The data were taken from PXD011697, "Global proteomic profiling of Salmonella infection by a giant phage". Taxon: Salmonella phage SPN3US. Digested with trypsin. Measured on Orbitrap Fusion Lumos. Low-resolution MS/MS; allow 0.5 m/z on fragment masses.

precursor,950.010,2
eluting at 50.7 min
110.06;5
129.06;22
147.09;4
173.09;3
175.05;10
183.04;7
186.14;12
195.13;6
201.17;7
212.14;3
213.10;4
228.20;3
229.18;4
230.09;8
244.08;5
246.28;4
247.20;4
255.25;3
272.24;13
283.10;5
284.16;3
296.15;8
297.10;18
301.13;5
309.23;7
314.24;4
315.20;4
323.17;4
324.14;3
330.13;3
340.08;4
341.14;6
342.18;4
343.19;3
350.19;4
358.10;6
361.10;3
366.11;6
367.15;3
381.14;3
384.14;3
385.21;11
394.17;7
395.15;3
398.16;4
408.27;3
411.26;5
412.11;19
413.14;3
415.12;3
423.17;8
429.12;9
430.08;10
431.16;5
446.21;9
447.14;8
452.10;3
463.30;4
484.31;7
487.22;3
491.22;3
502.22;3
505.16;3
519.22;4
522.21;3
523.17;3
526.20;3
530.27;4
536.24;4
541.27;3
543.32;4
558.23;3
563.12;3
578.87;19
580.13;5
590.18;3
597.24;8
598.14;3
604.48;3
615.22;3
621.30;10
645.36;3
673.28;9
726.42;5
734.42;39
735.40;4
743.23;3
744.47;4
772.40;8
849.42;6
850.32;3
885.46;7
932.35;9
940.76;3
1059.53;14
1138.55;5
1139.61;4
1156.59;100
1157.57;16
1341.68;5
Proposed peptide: EANDQGKPPLDIHVLPR (0.99)
PTMs: none
Molecular formula: C83H135N25O26
Calculated mass: 1898.0010 Da
Intensity explained: 50%
Cleavages seen: 14 of 16
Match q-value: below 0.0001
Order taken from the database: N3-D4, P9-L10
Assigned peaks: imm H 110.06, a2 173.09, y1 175.05, b2-H2O 183.04, b2 201.17, y2 272.24, b3-H2O 297.10, y3 385.21, b4-H2O 412.11, b4 430.08, y4 484.31, b5 558.23, y10++ 578.87, b6-H2O 597.24, b6 615.22, y5 621.30, y6 734.42, b7 743.23, y7 849.42, y7 isotope 850.32, y16++ 885.46, y9 1059.53, y10-H2O 1138.55, y10 1156.59, y10 isotope 1157.57, y12 1341.68